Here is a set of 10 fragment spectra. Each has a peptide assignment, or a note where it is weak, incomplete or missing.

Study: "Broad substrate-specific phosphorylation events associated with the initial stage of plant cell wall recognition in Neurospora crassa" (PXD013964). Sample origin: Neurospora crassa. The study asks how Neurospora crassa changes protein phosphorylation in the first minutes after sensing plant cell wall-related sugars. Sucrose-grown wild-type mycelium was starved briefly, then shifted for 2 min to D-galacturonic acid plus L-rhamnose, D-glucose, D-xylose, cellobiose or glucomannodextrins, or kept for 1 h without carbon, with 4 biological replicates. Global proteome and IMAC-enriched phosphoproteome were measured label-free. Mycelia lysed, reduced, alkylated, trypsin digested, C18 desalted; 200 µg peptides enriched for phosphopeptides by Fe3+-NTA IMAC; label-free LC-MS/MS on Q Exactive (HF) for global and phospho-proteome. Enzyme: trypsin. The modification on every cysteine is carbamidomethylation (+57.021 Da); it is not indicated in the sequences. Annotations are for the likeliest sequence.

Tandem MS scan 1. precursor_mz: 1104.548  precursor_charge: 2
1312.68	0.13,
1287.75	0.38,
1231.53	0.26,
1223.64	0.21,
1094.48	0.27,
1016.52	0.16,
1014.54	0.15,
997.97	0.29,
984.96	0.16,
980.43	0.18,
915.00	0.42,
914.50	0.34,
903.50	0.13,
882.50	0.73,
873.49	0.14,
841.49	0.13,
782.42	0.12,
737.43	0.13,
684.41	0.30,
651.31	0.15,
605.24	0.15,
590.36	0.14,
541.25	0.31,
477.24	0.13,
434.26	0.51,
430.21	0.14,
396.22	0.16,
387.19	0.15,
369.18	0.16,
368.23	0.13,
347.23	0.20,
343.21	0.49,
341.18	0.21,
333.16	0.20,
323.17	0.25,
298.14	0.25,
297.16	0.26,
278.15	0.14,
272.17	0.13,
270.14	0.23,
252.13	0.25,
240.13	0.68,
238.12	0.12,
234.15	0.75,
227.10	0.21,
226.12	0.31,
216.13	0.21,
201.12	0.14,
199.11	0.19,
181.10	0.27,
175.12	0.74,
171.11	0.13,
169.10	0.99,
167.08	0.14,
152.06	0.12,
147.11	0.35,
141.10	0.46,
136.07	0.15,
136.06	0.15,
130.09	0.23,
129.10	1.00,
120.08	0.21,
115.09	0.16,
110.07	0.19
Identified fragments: 120.08 = Imm-F, 129.10 = y1-18, 130.09 = y1-17, 147.11 = y1, 216.13 = y2-18, 234.15 = y2, 347.23 = y3, 434.26 = y4, 590.36 = y6, 737.43 = y7, 1287.75 = y12
Best hit: QST[Phospho]PPMAQPTRPVFGVSLSK
Assignment confidence: tentative
Could also be: QS[Phospho]TPPMAQPTRPVFGVSLSK (speculative)
Localization is not certain.
Precursor neutral mass: 2207.081 Da

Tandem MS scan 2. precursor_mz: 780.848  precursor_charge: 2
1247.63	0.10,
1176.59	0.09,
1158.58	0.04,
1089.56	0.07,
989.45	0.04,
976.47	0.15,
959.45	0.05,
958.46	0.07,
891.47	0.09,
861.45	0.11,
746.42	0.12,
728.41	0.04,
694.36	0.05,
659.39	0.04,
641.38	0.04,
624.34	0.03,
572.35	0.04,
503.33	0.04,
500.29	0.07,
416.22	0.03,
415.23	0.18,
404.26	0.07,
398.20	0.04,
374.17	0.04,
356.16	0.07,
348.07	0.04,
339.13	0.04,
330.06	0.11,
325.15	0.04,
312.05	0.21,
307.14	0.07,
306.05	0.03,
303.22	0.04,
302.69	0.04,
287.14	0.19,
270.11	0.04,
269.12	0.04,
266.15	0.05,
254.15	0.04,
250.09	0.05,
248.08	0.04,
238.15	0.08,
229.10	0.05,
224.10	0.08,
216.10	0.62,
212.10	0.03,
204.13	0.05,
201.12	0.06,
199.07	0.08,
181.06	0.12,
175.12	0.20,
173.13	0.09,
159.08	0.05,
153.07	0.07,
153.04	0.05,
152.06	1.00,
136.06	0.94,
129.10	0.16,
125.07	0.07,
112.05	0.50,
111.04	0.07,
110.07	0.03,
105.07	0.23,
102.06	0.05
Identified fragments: 175.12 = y1, 199.07 = b2-17, 216.10 = b2, 269.12 = b3-18, 270.11 = b3-17, 287.14 = b3, 303.22 = y2, 356.16 = b4-18, 374.17 = b4, 404.26 = y3, 503.33 = y4, 572.35 = y5-98, 659.39 = y6-98, 746.42 = y7-98, 861.45 = y8-98, 976.47 = y9-98, 1089.56 = y10-98, 1176.59 = y11-98, 1247.63 = y12-98
Best hit: SQASLDDSSS[Phospho]VTKR
Assignment confidence: fair
Could also be: SQASLDDSS[Phospho]SVTKR (speculative)
Localization is not certain.
Precursor neutral mass: 1559.681 Da

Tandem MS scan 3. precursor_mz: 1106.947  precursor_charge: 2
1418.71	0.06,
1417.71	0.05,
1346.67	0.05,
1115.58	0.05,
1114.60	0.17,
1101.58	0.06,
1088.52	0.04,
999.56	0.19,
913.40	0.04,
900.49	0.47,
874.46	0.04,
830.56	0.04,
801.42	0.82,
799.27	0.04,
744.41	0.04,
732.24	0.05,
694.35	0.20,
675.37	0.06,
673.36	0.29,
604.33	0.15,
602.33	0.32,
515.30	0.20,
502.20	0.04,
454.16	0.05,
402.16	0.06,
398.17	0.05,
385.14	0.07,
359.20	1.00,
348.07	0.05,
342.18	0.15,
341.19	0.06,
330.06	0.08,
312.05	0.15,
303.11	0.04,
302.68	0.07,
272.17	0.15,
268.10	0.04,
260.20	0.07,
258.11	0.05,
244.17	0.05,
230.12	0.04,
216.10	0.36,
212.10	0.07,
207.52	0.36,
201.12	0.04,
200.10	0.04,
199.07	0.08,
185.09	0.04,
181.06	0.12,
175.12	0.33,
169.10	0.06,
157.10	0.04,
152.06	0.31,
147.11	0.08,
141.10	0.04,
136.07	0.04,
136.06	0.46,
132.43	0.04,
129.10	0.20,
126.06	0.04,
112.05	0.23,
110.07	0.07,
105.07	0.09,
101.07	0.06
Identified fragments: 101.07 = Imm-Q, 129.10 = internal VG-28, 136.07 = Imm-Y, 157.10 = internal VG, 175.12 = y1, 185.09 = internal PS, 199.07 = b2-17, 200.10 = internal QA, 216.10 = b2, 341.19 = y3-18, 342.18 = y3-17, 359.20 = y3, 385.14 = b4-17, 402.16 = b4, 515.30 = y5, 602.33 = y6, 673.36 = y7, 744.41 = y8, 801.42 = y9, 900.49 = y10, 999.56 = y11, 1114.60 = y12, 1346.67 = y14-98, 1417.71 = y15-98, 1418.71 = y15-98 iso1
Best hit: SQADS[Phospho]EAS[Phospho]YDVVGAASGVPSR
Assignment confidence: firm
Modified residues: phosphorylation on S5 and phosphorylation on S8; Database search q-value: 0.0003; Precursor neutral mass: 2211.879 Da

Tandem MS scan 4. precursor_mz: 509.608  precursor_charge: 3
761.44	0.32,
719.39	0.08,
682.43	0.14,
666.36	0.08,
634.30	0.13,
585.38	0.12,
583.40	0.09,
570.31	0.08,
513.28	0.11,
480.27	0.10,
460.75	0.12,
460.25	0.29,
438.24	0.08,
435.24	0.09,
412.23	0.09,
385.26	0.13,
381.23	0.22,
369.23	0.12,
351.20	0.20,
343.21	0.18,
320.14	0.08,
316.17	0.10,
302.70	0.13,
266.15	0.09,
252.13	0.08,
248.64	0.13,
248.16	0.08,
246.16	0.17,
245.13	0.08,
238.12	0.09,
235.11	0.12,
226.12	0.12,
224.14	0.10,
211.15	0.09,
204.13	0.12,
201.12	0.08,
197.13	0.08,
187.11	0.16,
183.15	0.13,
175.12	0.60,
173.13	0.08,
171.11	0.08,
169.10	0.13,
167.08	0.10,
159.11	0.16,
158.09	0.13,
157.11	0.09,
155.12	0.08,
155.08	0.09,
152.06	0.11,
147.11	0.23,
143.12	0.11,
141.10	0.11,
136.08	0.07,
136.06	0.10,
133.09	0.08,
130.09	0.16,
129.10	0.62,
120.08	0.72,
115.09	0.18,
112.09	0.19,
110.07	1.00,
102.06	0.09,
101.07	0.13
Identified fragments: 110.07 = Imm-H, 112.09 = Imm-R-17, 157.11 = y1-18, 158.09 = y1-17, 159.11 = a2, 169.10 = b2-18, 175.12 = y1, 187.11 = b2, 246.16 = y2, 343.21 = y3, 381.23 = y7^2, 480.27 = y4, 761.44 = y7
Best hit: VSSLS[Phospho]VLPALHPAR
Assignment confidence: tentative
Could also be: VSS[Phospho]LSVLPALHPAR (speculative); VS[Phospho]SLSVLPALHPAR (speculative)
Localization is not certain.
Precursor neutral mass: 1525.802 Da

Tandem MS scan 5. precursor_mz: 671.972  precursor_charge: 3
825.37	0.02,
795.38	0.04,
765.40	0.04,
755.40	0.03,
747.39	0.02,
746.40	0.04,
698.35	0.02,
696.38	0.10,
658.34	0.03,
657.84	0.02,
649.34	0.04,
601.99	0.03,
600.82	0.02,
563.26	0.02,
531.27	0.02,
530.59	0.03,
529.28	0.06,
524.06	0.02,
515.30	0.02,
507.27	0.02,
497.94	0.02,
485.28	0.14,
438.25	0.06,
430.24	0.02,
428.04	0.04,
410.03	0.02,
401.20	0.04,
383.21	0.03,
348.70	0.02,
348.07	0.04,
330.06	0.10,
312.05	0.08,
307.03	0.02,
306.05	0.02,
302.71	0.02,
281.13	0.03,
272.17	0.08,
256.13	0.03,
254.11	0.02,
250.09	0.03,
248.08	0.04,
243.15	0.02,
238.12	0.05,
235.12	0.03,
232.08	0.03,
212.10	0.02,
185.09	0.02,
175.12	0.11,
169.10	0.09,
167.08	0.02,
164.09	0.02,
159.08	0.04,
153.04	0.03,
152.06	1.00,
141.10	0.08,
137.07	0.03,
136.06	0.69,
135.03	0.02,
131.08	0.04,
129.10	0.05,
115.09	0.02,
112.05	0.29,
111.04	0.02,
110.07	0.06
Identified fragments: 110.07 = Imm-H, 131.08 = a2, 159.08 = b2, 175.12 = y1, 238.12 = b3-18, 243.15 = y5^2, 256.13 = b3, 348.70 = y7^2, 383.21 = y8-98^2, 485.28 = y5, 696.38 = y7, 765.40 = y8-98, 795.38 = y15-98^2
Best hit: ASPAPPHS[Phospho]PTKS[Phospho]PNPAAAR
Assignment confidence: fair
Could also be: ASPAPPHSPT[Phospho]KS[Phospho]PNPAAAR (speculative)
Localization is not certain.
Precursor neutral mass: 2012.894 Da

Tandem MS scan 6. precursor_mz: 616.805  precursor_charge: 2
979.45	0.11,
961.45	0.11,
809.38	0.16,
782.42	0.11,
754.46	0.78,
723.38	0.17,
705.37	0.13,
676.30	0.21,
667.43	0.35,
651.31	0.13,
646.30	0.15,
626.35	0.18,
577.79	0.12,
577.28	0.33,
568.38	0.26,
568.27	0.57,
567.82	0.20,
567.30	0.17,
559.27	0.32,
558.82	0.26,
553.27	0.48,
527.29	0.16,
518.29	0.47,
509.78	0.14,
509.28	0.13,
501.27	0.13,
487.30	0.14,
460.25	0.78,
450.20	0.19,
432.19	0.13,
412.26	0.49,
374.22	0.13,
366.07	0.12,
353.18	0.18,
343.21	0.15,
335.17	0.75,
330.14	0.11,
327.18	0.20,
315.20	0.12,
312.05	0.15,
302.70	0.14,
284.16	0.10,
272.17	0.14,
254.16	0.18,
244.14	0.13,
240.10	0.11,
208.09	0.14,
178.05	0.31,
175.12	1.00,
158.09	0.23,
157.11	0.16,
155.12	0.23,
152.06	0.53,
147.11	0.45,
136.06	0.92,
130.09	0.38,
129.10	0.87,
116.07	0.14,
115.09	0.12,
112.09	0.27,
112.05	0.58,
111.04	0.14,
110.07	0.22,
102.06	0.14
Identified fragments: 112.09 = Imm-R-17, 129.10 = y1-18, 130.09 = y1-17, 147.11 = y1, 315.20 = y3, 366.07 = b3, 412.26 = y4, 567.82 = prec-98^2, 667.43 = y6, 723.38 = b7-98, 754.46 = y7
Best hit: [Gln->pyro-Glu]-QS[Phospho]SLSVRPPAK
Assignment confidence: fair
Could also be: [Gln->pyro-Glu]-QSS[Phospho]LSVRPPAK (speculative)
Localization is not certain.
Precursor neutral mass: 1231.595 Da

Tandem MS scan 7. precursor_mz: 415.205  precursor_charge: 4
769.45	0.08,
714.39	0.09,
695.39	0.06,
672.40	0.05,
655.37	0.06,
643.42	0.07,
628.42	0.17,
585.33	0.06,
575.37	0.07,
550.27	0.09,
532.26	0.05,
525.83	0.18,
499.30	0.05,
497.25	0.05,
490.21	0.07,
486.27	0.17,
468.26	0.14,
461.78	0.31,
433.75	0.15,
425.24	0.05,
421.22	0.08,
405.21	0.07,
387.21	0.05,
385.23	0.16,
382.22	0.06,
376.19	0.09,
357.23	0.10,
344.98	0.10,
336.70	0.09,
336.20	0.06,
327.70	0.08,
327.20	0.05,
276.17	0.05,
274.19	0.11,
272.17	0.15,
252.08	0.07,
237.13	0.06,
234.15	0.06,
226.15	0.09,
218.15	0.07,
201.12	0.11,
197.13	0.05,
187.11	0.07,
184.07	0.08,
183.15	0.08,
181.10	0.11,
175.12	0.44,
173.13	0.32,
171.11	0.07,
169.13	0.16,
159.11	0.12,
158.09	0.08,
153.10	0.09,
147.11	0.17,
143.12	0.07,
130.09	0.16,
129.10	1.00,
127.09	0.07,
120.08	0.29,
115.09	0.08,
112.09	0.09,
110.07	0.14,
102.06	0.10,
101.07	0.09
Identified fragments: 102.06 = Imm-E, 112.09 = Imm-R-17, 120.08 = Imm-F, 158.09 = y1-17, 175.12 = y1, 274.19 = y2, 276.17 = b2, 357.23 = y3-64, 387.21 = b3-18, 405.21 = b3, 421.22 = y3, 486.27 = y4-64, 532.26 = y4-18, 550.27 = y4
Best hit: KFEPKT[Phospho]PTVEM[Oxidation]VR
Assignment confidence: fair
Could also be: KFEPKTPT[Phospho]VEM[Oxidation]VR (speculative)
Localization is not certain.
Precursor neutral mass: 1656.791 Da

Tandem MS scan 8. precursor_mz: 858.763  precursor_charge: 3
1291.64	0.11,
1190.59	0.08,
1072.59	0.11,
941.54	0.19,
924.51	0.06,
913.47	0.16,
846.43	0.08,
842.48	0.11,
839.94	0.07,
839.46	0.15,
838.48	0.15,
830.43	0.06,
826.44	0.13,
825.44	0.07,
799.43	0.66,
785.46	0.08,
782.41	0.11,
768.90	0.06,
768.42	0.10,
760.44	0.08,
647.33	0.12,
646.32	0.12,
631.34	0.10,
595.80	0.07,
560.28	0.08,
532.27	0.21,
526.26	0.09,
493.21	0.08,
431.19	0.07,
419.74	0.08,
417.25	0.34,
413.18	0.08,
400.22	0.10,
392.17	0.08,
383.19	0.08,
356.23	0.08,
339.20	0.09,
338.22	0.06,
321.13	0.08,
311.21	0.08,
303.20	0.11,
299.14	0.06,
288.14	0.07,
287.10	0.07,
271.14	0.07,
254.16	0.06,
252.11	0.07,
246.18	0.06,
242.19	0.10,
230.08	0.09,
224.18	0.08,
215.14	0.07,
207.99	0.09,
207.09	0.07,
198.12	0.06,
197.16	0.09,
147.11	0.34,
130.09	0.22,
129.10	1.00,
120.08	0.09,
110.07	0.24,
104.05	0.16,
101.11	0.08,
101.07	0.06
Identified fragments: 101.07 = Imm-Q, 101.11 = a1, 104.05 = Imm-M, 110.07 = Imm-H, 129.10 = y1-18, 130.09 = y1-17, 147.11 = y1, 215.14 = internal TI, 224.18 = b2-18, 230.08 = internal DN, 242.19 = b2, 246.18 = y2, 252.11 = internal HN, 271.14 = internal NGV, 287.10 = internal DNG, 288.14 = internal GVM, 303.20 = y3, 338.22 = b3-18, 339.20 = b3-17, 356.23 = b3, 383.19 = internal PAVD, 400.22 = y8^2, 417.25 = y4, 431.19 = internal NSQT, 532.27 = y5, 560.28 = y11-98^2, 595.80 = y12-98^2, 631.34 = y6, 646.32 = y13-98^2, 768.42 = b7-17, 782.41 = y8-17, 785.46 = b7, 799.43 = y8, 842.48 = b8, 846.43 = y17-98^2, 913.47 = y9, 924.51 = b9-17, 941.54 = b9, 1072.59 = b10, 1190.59 = y12-98, 1291.64 = y13-98
Best hit: KLNSQTIGVMITAS[Phospho]HNPAVDNGVK
Assignment confidence: firm
Modified residues: phosphorylation on S14; Precursor neutral mass: 2573.267 Da

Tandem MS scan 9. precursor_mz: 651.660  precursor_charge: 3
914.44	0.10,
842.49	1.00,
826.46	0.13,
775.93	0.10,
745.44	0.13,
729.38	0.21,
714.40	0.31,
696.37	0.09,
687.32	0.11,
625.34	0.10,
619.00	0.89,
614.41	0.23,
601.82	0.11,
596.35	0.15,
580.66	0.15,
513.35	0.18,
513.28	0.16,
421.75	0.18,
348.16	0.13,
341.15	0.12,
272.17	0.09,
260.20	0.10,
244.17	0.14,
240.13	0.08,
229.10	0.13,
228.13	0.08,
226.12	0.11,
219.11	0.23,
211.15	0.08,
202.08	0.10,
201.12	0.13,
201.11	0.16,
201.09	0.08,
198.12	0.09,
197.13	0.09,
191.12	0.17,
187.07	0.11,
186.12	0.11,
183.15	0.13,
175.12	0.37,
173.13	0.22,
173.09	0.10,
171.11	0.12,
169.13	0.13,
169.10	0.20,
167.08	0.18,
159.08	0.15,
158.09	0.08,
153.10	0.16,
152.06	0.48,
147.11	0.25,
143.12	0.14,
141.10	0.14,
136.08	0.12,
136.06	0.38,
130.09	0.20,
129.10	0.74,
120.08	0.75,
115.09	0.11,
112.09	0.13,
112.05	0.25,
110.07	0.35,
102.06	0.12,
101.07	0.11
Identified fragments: 112.09 = Imm-R-17, 129.10 = y1-18, 130.09 = y1-17, 147.11 = y1, 202.08 = b2, 421.75 = y7^2, 513.35 = y4, 614.41 = y5, 619.00 = prec-98^3, 687.32 = b7-98, 745.44 = y6, 842.49 = y7, 914.44 = b9-98
Best hit: SNS[Phospho]KSNSINVPMTPIRK
Assignment confidence: tentative
Could also be: SNSKSNS[Phospho]INVPMTPIRK (speculative); SNSKS[Phospho]NSINVPMTPIRK (speculative); S[Phospho]NSKSNSINVPMTPIRK (speculative)
Localization is not certain.
Precursor neutral mass: 1951.958 Da

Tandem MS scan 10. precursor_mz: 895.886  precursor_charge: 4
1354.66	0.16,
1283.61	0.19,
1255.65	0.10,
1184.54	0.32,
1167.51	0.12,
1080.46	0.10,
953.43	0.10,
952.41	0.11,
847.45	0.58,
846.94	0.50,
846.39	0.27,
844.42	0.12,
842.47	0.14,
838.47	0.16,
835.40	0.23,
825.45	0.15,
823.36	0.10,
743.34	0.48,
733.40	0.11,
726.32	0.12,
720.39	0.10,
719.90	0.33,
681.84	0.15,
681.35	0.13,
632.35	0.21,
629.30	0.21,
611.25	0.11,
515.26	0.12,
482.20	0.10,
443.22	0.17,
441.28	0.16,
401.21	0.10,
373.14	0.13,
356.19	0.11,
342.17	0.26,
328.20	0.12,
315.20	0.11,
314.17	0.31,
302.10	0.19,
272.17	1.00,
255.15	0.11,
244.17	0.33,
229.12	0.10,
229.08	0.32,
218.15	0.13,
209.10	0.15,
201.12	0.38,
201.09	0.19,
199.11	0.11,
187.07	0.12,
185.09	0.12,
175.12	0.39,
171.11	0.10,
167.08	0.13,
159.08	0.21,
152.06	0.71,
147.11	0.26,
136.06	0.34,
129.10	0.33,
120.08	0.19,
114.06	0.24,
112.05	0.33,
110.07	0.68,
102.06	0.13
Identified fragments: 102.06 = Imm-E, 110.07 = Imm-H, 114.06 = b1, 159.08 = internal DA-28, 171.11 = internal AV, 175.12 = y1, 187.07 = internal DA, 199.11 = internal PT, 201.09 = a2, 201.12 = internal DI-28, 209.10 = internal AH, 229.08 = b2, 229.12 = internal DI, 255.15 = y2-17, 272.17 = y2, 302.10 = internal DDA, 314.17 = a3, 342.17 = b3, 401.21 = y3, 443.22 = b4, 482.20 = internal TDQH, 515.26 = y4, 629.30 = y5, 726.32 = y6-17, 743.34 = y6, 823.36 = b7, 952.41 = b8, 953.43 = y18^2, 1080.46 = b9, 1167.51 = y11-17, 1184.54 = y11, 1283.61 = y12, 1354.66 = y13
Best hit: [Acetyl]-ADITDQHEQTS[Phospho]PTELDDAHAVGNGNVNNNEPR
Assignment confidence: fair
Could also be: [Acetyl]-ADITDQHEQT[Phospho]SPTELDDAHAVGNGNVNNNEPR (speculative); [Acetyl]-ADITDQHEQTSPT[Phospho]ELDDAHAVGNGNVNNNEPR (speculative)
Localization is not certain.
Precursor neutral mass: 3579.515 Da